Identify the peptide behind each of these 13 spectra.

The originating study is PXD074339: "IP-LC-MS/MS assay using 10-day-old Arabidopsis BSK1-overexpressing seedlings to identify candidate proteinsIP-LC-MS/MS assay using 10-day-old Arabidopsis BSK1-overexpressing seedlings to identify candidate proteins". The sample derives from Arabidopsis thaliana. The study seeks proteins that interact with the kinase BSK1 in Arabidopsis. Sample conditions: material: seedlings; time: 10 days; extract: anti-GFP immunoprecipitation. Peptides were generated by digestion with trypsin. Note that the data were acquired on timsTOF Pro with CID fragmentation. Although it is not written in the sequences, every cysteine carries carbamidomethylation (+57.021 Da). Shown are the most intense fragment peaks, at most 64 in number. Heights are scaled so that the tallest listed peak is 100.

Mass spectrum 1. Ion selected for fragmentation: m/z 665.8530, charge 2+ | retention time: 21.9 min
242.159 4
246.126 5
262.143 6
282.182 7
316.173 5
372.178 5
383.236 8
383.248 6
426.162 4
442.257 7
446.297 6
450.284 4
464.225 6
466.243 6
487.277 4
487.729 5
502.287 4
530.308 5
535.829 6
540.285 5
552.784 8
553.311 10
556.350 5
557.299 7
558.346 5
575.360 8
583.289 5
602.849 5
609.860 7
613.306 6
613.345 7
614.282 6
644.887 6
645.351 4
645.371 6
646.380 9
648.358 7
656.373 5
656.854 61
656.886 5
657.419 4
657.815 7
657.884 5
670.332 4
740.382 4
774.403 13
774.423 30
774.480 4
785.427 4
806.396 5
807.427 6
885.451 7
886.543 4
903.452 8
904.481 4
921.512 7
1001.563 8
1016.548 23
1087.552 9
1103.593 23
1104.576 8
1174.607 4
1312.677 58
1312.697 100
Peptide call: QVSIEEAEAKAR
Estimated confidence: strong
Marked peaks: 656.85: precursor-H2O 2+; 1016.55: y9; 1103.59: y10; 774.40: y7; 903.45: y8; 885.45: y8-H2O; 557.30: b5; 645.37: y6

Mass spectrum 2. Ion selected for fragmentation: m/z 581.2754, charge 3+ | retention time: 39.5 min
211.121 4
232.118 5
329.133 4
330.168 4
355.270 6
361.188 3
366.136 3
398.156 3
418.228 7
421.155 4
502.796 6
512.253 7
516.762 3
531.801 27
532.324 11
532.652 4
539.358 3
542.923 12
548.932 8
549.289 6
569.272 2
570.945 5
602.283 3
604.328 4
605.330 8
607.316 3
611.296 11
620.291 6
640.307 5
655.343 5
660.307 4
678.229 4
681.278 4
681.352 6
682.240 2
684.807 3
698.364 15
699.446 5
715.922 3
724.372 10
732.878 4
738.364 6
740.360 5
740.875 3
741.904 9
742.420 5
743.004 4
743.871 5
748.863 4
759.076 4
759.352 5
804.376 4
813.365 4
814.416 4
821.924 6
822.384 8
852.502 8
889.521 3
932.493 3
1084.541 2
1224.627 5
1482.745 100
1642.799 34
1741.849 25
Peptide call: VCSSMDPLKLSYDAR
Estimated confidence: strong
Marked peaks: 1482.75: y13; 1741.85: precursor; 698.36: y12 2+; 724.37: y6; 418.23: y7-NH3 2+; 232.12: a2; 732.88: y13-H2O 2+; 329.13: b3-H2O; 361.19: y3; 366.14: int(SYD)

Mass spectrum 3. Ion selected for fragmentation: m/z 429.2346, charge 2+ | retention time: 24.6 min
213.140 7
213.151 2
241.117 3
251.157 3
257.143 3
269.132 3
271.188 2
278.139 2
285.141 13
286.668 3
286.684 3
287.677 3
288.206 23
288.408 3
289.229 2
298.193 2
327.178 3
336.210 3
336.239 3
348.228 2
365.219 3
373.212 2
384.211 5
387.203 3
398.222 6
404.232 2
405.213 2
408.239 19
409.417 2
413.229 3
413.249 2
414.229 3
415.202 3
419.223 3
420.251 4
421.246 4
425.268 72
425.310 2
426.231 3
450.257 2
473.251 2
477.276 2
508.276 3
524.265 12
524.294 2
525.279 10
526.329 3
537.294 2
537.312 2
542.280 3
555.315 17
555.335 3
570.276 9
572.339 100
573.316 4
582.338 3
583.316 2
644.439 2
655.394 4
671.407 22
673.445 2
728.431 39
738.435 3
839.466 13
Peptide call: EGVFHLR
Estimated confidence: very strong
Marked peaks: 572.34: y4; 425.27: y3; 728.43: y6; 288.21: y2; 671.41: y5; 408.24: y3-NH3; 555.32: y4-NH3; 285.14: int(FH); 570.28: b5; 398.22: int(FHL); 384.21: int(VFH); 336.21: y5 2+; 542.28: a5; 257.14: int(FH-CO); 415.20: b4-H2O

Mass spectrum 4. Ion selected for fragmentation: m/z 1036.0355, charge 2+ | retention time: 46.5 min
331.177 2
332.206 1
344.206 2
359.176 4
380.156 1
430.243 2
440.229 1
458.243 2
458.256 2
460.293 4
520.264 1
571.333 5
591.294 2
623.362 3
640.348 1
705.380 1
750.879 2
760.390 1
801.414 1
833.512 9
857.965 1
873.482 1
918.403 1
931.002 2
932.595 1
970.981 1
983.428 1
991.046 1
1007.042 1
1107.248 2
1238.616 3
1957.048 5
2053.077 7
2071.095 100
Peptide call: NPFVICGSTYVPIYKGQK
Estimated confidence: strong
Marked peaks: 2071.10: precursor; 833.51: y7; 1957.05: y17; 571.33: b5; 359.18: b3; 460.29: y4; 1238.62: b11; 623.36: y5; 458.24: b4; 750.88: y13 2+; 331.18: a3; 440.23: b4-H2O

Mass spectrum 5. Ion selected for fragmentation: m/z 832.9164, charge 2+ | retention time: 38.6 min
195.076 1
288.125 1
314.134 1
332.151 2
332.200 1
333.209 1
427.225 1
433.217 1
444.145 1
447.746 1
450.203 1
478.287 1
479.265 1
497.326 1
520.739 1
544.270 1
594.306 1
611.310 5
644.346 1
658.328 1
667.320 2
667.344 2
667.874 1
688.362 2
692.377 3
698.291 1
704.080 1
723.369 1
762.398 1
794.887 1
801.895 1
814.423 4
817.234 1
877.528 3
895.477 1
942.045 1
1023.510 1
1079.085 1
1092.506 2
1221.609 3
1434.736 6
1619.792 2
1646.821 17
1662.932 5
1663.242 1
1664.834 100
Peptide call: ETTIKDYATYFNAK
Estimated confidence: strong
Marked peaks: 1664.83: precursor; 1434.74: y12; 814.42: y7; 1092.51: y9; 667.34: y11 2+; 688.36: b6; 667.32: b11 2+; 332.15: b3; 332.20: y3; 1023.51: b9; 314.13: b3-H2O; 427.23: b4-H2O; 479.27: y4; 658.33: y11-H2O 2+

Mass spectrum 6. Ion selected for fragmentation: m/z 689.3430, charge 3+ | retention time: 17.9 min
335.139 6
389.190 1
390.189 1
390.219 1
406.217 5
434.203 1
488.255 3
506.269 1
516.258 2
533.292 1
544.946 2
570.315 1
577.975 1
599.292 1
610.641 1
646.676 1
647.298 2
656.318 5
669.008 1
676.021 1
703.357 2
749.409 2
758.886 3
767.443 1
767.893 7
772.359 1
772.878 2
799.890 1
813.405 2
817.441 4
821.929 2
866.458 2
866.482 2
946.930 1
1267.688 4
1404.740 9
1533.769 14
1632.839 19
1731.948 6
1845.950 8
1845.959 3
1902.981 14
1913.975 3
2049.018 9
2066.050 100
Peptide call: YGNVVEHQVIRDHETNR
Estimated confidence: strong
Marked peaks: 2066.05: precursor; 1632.84: y13; 1902.98: y16; 1533.77: y12; 1845.95: y15; 335.14: b3; 656.32: y5; 866.46: y14 2+; 577.98: y14 3+

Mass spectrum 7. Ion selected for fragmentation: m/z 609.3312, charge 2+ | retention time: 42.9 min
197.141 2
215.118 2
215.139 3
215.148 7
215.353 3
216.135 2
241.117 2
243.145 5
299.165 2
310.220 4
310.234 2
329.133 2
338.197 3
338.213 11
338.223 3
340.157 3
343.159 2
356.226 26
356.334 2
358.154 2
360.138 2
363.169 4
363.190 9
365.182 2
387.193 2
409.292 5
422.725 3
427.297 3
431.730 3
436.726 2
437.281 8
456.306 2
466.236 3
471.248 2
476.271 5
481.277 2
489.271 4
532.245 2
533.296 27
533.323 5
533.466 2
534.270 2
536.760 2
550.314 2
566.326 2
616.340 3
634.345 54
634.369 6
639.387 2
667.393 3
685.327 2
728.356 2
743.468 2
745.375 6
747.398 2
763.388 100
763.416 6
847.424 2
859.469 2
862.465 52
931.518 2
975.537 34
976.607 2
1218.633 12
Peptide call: EILVETGLMGR
Estimated confidence: very strong
Marked peaks: 763.39: y7; 634.35: y6; 862.47: y8; 975.54: y9; 533.30: y5; 356.23: b3; 338.21: b3-H2O; 363.19: y3; 437.28: b4-H2O; 745.38: y7-H2O; 476.27: y4; 215.14: a2; 422.73: y8-H2O 2+; 616.34: y6-H2O; 431.73: y8 2+; 215.12: y2-NH3; 387.19: int(VETG); 566.33: b5-H2O

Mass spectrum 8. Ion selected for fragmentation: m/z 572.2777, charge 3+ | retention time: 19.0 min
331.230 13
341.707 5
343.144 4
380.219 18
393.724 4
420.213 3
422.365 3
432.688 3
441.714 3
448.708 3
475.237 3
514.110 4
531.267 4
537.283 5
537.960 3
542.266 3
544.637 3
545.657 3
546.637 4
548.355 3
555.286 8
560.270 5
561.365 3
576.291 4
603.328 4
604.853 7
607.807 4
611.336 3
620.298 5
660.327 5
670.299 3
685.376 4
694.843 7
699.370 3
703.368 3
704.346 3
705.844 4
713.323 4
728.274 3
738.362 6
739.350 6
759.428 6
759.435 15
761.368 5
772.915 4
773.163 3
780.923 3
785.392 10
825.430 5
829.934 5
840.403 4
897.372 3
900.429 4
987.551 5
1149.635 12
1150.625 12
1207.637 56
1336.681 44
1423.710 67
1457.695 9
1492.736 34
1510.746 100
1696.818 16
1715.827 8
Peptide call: GFSSEGYIDGKNERR
Estimated confidence: strong
Marked peaks: 1510.75: y13; 1423.71: y12; 1207.64: y10; 1336.68: y11; 1492.74: y13-H2O; 380.22: y6 2+; 331.23: y2; 1150.63: y9; 759.43: y6; 987.55: y8; 660.33: y11-NH3 2+; 685.38: y5-NH3; 703.37: y12-H2O 2+

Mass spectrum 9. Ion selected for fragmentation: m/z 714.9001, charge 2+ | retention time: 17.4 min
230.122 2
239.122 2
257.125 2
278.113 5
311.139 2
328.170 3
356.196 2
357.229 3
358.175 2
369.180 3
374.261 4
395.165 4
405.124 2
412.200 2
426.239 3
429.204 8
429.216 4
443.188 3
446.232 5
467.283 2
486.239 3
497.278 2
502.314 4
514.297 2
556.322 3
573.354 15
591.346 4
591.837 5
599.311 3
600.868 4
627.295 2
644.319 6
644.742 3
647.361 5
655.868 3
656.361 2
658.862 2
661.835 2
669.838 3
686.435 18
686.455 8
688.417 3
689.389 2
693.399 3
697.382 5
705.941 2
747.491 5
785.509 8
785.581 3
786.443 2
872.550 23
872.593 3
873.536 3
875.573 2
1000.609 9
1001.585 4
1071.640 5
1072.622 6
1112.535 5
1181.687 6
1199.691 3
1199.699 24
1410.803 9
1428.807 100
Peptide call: TQQAQSVIAQAKR
Estimated confidence: very strong
Marked peaks: 1428.81: precursor; 872.55: y8; 686.44: y6; 573.35: y5; 1000.61: y9; 785.51: y7; 1181.69: y11-H2O; 1071.64: y10; 591.84: y11-NH3 2+; 374.26: y3; 429.22: b4; 502.31: y4; 591.35: y11-H2O 2+; 357.23: y3-NH3; 556.32: y5-NH3; 655.87: y12-NH3 2+; 1199.69: y11; 358.18: b3

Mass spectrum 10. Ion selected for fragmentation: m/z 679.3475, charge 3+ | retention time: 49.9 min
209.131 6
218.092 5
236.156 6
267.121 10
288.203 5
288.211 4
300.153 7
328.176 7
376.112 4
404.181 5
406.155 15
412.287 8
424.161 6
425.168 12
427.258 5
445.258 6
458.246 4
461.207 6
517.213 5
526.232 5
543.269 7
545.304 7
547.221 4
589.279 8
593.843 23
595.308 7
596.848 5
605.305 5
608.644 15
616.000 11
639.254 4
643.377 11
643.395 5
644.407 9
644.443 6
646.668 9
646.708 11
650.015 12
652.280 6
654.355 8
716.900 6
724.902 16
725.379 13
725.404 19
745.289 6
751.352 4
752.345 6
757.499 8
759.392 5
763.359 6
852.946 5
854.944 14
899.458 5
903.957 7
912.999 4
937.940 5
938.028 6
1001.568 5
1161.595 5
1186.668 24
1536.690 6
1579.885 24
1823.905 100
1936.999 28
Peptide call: VLDEMYVGQDELIKDIR
Estimated confidence: very strong
Marked peaks: 1823.91: y15; 1937.00: y16; 1186.67: y10; 725.40: y12 2+ 13C; 724.90: y12 2+; 854.94: y14 2+; 643.38: y11 2+; 644.41: y5; 757.50: y6; 903.96: y15-NH3 2+; 424.16: int(EMY); 288.20: y2; 1001.57: y8; 751.35: b6

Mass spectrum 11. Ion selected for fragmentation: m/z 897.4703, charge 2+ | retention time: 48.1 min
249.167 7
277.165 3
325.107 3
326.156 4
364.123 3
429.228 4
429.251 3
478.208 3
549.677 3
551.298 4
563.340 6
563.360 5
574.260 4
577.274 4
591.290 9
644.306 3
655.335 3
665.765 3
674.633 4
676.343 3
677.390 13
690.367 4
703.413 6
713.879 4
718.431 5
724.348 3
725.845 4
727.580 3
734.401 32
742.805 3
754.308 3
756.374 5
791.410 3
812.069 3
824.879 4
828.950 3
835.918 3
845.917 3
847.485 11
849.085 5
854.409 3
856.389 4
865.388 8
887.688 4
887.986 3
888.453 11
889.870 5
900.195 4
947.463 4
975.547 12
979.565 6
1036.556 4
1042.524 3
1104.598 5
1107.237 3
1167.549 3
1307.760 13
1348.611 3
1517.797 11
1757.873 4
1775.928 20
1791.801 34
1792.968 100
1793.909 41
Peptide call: LYEGQVEQLGNFQLR
Estimated confidence: strong
Marked peaks: 734.40: y6; 677.39: y5; 975.55: y8; 847.49: y7; 1517.80: y13; 591.29: b5; 249.17: a2; 563.34: y4; 1104.60: y9; 947.46: b8; 574.26: b5-NH3

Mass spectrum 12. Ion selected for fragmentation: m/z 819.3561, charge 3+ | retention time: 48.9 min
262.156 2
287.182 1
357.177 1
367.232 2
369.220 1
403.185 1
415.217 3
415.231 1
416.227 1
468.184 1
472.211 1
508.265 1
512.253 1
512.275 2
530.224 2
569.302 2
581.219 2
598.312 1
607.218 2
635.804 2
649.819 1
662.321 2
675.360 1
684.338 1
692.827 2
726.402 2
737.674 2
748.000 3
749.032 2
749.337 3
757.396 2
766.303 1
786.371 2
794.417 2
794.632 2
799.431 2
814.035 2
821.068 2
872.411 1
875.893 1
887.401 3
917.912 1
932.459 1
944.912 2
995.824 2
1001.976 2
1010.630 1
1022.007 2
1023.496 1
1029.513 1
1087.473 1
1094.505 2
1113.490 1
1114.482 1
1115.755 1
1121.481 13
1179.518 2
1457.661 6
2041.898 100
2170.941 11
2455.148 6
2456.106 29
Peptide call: TLAEPGDWECPSCDFVNFRR
Estimated confidence: strong
Marked peaks: 2041.90: y16; 2456.11: precursor; 1121.48: y18 2+; 2170.94: y17; 1457.66: y11; 415.22: b4; 748.00: y18 3+; 512.28: b5; 569.30: b6; 508.27: int(FVNF); 684.34: b7

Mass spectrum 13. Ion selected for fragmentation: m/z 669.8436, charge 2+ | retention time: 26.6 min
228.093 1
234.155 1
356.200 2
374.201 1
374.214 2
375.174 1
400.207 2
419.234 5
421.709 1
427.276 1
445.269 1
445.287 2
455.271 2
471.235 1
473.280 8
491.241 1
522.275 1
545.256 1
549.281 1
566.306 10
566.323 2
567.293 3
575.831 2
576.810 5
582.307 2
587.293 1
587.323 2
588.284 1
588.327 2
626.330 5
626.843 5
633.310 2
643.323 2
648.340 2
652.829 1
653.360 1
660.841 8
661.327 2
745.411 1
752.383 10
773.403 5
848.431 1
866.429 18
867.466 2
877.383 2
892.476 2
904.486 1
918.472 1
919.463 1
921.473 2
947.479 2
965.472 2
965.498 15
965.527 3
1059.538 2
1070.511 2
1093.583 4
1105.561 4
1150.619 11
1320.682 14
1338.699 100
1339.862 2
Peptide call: STGKVNWFNASK
Estimated confidence: very strong
Marked peaks: 1338.70: precursor; 866.43: y7; 965.50: y8; 1150.62: y10; 752.38: y6; 566.31: y5; 473.28: b5; 660.84: precursor-H2O 2+; 626.33: y11 2+; 773.40: b7; 419.23: y4; 1093.58: y9; 1105.56: b10; 567.29: y10-NH3 2+; 947.48: y8-H2O; 356.20: b4-H2O; 587.32: b6; 455.27: b5-H2O; 661.33: precursor-NH3 2+; 374.20: b4; 588.28: b11-NH3 2+; 745.41: a7; 549.28: y5-NH3; 848.43: y7-H2O